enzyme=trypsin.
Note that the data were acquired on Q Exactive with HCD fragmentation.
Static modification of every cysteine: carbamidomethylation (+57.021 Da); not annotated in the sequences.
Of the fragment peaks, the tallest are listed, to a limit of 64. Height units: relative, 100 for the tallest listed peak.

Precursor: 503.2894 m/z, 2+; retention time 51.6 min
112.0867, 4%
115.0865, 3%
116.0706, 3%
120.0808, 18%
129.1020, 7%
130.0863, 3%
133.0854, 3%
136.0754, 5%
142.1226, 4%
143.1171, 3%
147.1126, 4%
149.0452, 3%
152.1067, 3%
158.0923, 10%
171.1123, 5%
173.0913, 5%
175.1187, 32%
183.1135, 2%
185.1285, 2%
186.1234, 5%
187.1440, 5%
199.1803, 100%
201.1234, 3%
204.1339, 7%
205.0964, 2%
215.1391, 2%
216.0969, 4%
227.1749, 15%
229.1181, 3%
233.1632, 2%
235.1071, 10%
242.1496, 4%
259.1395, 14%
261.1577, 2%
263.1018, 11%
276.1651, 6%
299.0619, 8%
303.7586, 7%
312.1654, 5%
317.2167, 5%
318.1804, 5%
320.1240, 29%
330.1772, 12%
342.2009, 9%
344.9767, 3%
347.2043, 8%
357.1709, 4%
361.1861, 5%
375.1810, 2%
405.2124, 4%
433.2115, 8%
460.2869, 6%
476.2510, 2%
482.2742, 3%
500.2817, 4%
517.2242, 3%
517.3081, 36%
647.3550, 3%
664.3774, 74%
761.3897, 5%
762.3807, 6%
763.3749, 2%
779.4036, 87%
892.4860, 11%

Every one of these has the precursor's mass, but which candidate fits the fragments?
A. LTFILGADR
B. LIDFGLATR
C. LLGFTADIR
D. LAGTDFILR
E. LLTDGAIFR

Option B. Ion types: b and y; matched: 4 for A, 10 for B, 4 for C, 4 for D and 4 for E.

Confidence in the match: 0.99
Identified fragments: 199.1803 -> a2; 779.4036 -> y7; 664.3774 -> y6; 517.3081 -> y5; 175.1187 -> y1; 320.1240 -> int. DFG; 120.0808 -> immonium F; 227.1749 -> b2; 259.1395 -> y2-NH3; 330.1772 -> y3-NH3; 263.1018 -> int. DF; 892.4860 -> y8; 235.1071 -> int. DF-CO; 158.0923 -> y1-NH3; 342.2009 -> b3; 347.2043 -> y3; 762.3807 -> y7-NH3; 460.2869 -> y4; 276.1651 -> y2; 173.0913 -> int. AT; 318.1804 -> int. FGL; 171.1123 -> int. GL; 761.3897 -> y7-H2O; 500.2817 -> y5-NH3; 242.1496 -> int. GLA; 112.0867 -> immonium R-NH3; 229.1181 -> int. ID; 143.1171 -> int. GL-CO; 201.1234 -> int. ID-CO; 647.3550 -> y6-NH3; 205.0964 -> int. FG; 185.1285 -> int. LA